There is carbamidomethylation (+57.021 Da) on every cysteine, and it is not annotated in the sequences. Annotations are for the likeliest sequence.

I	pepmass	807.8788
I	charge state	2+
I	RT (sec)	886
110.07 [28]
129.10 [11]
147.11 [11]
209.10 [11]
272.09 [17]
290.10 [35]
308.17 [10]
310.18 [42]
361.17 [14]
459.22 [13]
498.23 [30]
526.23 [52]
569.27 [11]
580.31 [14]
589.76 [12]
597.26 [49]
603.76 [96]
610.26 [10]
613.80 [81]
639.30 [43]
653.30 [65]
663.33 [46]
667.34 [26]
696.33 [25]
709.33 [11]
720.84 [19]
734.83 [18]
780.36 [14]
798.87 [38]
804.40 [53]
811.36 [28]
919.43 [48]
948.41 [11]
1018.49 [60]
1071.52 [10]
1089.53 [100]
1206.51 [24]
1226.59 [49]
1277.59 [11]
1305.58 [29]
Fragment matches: [(147.11, "y1"), (310.18, "y2"), (580.31, "y5"), (667.34, "y6"), (804.40, "y7"), (919.43, "y8"), (1018.49, "y9"), (1089.53, "y10"), (1226.59, "y11"), (613.80, "y11++"), (663.33, "y12++"), (720.84, "y13++"), (290.10, "b3"), (526.23, "b5"), (597.26, "b6"), (696.33, "b7"), (811.36, "b8"), (948.41, "b9"), (1206.51, "b12"), (603.76, "b12++"), (1305.58, "b13"), (653.30, "b13++"), (734.83, "b14++"), (129.10, "y1-H2O"), (1071.52, "y10-H2O"), (272.09, "b3-H2O"), (498.23, "a5"), (569.27, "a6"), (1277.59, "a13"), (798.87, "precursor-H2O++"), (209.10, "internal HA"), (308.17, "internal VHA"), (110.07, "imm H")]
Sequence: SSDVHAVDHSGNVYK
Est. probability: 99%
Alternative assignments: none
PTMs: none
Calculated mass: 1613.7434 Da
Error: -0.2 ppm
Backbone bonds with an ion: 12 of 14
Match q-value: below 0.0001
Neutral mass: 1613.743 Da

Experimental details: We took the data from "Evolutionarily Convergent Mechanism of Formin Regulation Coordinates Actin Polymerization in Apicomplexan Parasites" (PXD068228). The analysed material came from Toxoplasma gondii ME49. Experimental condition: strain: ME49; extract: in-gel tryptic digest. The proteins were cleaved with trypsin. Analysis was carried out on Orbitrap Eclipse.